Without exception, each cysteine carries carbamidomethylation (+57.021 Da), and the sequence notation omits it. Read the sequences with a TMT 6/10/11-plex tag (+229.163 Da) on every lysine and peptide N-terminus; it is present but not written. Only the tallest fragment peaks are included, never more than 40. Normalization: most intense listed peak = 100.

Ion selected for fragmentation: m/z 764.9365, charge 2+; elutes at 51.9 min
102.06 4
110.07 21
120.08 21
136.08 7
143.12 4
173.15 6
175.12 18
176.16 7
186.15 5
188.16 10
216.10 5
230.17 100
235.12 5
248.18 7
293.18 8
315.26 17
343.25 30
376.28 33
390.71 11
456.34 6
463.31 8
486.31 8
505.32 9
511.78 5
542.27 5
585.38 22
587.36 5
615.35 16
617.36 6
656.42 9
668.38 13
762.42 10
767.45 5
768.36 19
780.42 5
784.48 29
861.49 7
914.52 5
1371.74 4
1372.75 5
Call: IE[+14.0157]EFVYEK (probable, 85%)
Modified residues: methylation on E2
Formula: C67[13C]8H115N11[15N]2O20
Precursor mass error: -0.4 ppm
Matched intensity: 56%
Cleavages seen: 7 of 7
From protein: Endophilin-B1 (Sh3glb1, Q9JK48)
Residues: 75-82
Measured neutral mass: 1527.858 Da
Stretches of unproven order: none
Peak annotations:
- 102.06: E immonium
- 120.08: F immonium
- 136.08: Y immonium
- 230.17: tag ion
- 315.26: a1
- 343.25: b1
- 376.28: y1
- 486.31: b2
- 505.32: y2
- 587.36: a3
- 615.35: b3
- 668.38: y3
- 762.42: b4
- 767.45: y4
- 861.49: b5
- 914.52: y5

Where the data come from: The sample analysed here came from Mus musculus. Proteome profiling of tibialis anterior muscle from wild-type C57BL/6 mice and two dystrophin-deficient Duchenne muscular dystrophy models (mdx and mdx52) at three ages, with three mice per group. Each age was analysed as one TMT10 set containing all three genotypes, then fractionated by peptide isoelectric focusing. Sample details: strain: C57BL/6 background; material: tibialis anterior muscle; health: mixed: healthy and Duchenne muscular dystrophy models; multiplexed genotypes: wild type, mdx, mdx52 (3 mice each); fraction: IEF fraction 57. The protease used was trypsin. Instrument = Q Exactive; fragmentation = HCD.